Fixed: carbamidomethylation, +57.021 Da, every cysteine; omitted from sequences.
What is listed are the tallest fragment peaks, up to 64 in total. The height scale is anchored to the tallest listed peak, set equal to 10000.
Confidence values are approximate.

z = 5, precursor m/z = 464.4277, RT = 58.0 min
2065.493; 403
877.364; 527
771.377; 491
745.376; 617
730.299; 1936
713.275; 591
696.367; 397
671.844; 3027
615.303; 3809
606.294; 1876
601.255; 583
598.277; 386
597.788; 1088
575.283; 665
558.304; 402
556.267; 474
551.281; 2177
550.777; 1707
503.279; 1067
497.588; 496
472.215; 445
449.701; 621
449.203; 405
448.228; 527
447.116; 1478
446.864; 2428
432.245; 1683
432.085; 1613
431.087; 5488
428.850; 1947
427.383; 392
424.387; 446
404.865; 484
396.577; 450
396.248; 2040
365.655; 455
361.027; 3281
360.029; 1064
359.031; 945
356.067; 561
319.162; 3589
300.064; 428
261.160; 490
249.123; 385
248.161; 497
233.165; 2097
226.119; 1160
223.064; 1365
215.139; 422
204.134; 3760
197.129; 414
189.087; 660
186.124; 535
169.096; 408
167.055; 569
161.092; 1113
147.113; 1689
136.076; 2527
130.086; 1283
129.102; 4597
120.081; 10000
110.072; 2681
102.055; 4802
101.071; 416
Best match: VNKDNEEFLESNKMHAIN(+0.98)GK
Assignment confidence: confident, 99%
Molecular formula: C98H156N28O35S; Theoretical neutral mass: 2317.1009 Da; Bond coverage: 10 of 19; Source protein: Ceruloplasmin (Cp, Q61147); Position in protein: 940-959; Precursor neutral mass: 2317.102 Da; Order not fixed by the main ion series: V1-E7, S11-K13, M14-H15
Peak identities:
2065.493; 403 n/a
877.364; 527 n/a
771.377; 491 y7
745.376; 617 y13(2+)
730.299; 1936 n/a
713.275; 591 n/a
696.367; 397 n/a
671.844; 3027 y12(2+)
615.303; 3809 y11(2+)
606.294; 1876 y11-H2O(2+)
601.255; 583 n/a
598.277; 386 n/a
597.788; 1088 n/a
575.283; 665 n/a
558.304; 402 n/a
556.267; 474 n/a
551.281; 2177 y10(2+) isotope
550.777; 1707 y10(2+)
503.279; 1067 y5
497.588; 496 n/a
472.215; 445 internal NKDN
449.701; 621 n/a
449.203; 405 n/a
448.228; 527 y12(3+)
447.116; 1478 n/a
446.864; 2428 n/a
432.245; 1683 y4
432.085; 1613 n/a
431.087; 5488 n/a
428.850; 1947 n/a
427.383; 392 n/a
424.387; 446 n/a
404.865; 484 n/a
396.577; 450 n/a
396.248; 2040 n/a
365.655; 455 n/a
361.027; 3281 n/a
360.029; 1064 n/a
359.031; 945 n/a
356.067; 561 n/a
319.162; 3589 y3
300.064; 428 n/a
261.160; 490 internal FL
249.123; 385 n/a
248.161; 497 n/a
233.165; 2097 internal FL-CO
226.119; 1160 n/a
223.064; 1365 n/a
215.139; 422 n/a
204.134; 3760 y2
197.129; 414 n/a
189.087; 660 n/a
186.124; 535 a2
169.096; 408 n/a
167.055; 569 n/a
161.092; 1113 n/a
147.113; 1689 y1
136.076; 2527 n/a
130.086; 1283 y1-NH3
129.102; 4597 y1-H2O
120.081; 10000 imm F
110.072; 2681 imm H
102.055; 4802 imm E
101.071; 416 n/a

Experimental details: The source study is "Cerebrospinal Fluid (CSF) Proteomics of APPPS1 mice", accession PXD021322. The biological material was derived from Mus musculus. Experimental condition: material: cerebrospinal fluid; time: adult. Protein digestion was performed with trypsin. Instrument and fragmentation method: Q Exactive, HCD.